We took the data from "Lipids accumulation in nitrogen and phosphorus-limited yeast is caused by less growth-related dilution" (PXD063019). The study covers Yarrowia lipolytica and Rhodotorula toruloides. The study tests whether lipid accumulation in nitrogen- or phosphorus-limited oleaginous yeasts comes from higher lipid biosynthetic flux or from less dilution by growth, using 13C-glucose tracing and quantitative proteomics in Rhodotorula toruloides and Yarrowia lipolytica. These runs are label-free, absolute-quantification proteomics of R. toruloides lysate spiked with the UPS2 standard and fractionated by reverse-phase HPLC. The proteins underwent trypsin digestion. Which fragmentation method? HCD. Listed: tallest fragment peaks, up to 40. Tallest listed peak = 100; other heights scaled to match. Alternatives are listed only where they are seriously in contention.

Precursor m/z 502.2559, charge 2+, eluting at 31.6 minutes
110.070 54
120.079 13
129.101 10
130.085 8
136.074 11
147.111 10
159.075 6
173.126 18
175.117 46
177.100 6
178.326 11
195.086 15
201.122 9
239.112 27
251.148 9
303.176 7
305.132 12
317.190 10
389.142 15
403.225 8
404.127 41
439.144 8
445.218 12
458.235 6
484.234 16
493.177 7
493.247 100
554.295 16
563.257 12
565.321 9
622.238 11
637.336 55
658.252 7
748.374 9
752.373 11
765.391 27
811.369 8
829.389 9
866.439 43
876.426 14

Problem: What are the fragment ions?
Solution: 175.117 (y1 +R), 403.225 (y3 +LD), 637.336 (y5 +PH), 765.391 (y6 +Q), 866.439 (y7 +T), 239.112 (b2 +HT), 829.389 (b7), 748.374 (y6-NH3), 811.369 (b7-H2O), 493.247 (precursor-H2O 2+), 251.148 (HL internal), 110.070 (imm(H))

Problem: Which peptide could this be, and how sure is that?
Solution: HTQPHLDR
Reliability: 0.99